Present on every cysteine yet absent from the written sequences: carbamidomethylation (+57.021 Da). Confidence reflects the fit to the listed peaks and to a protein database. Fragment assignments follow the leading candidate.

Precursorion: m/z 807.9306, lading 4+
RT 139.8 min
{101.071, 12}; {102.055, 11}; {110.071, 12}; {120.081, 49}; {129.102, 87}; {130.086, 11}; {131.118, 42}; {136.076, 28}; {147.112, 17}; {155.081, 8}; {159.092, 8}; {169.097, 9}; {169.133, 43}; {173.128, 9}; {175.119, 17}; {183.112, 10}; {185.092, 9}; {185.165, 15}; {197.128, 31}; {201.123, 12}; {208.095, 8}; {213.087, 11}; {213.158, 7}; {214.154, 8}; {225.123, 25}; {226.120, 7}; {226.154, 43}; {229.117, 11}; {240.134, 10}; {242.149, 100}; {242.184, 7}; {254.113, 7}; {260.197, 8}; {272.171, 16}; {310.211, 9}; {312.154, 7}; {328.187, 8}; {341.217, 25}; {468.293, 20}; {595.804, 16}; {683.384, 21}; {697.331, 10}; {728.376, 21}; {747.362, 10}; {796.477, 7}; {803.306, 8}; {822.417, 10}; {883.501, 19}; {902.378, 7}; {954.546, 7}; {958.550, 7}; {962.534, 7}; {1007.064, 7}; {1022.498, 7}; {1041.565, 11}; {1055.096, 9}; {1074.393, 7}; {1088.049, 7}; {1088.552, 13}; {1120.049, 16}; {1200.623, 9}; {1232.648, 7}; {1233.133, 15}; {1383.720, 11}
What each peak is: 147.112 [y1], 260.197 [y2], 697.331 [y5], 1120.049 [y18^2+], 242.149 [b2], 341.217 [b3], 129.102 [y1-H2O], 130.086 [y1-NH3], 242.184 [y2-H2O], 1088.049 [y18-CH4SO^2+], 225.123 [b2-NH3], 214.154 [a2], 310.211 [int(PVI)], 312.154 [int(DPV)], 328.187 [int(VLD)], 101.071 [Q immonium], 102.055 [E immonium], 136.076 [Y immonium], 1088.552 [y18-CH4SO^2+ isotope]
Putative IDs:
  LQVLDPVPKPVIKIEKIEDM(ox)DDNCYLK (strong)
PTMs: oxidation on M20
Formula: C144H238N34O45S2
Calculated mass: 3227.6822 Da
Cleavages seen: 6 of 26
Protein: CD48 antigen (CD48, P09326)
Position in protein: 125-151
Precursor neutral mass: 3227.693 Da
Order not fixed by the main ion series: L1-Q2, L4-K9, P10-D22, N23-Y25

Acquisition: Taxon: Homo sapiens. Experimental condition: material: peripheral blood mononuclear cells; treatment: inflammatory stimulation plus dexamethasone; extract: nuclear proteins; method: Q Exactive LC-MS/MS. The protein sample was treated with trypsin for digestion. The data were collected using HCD fragmentation.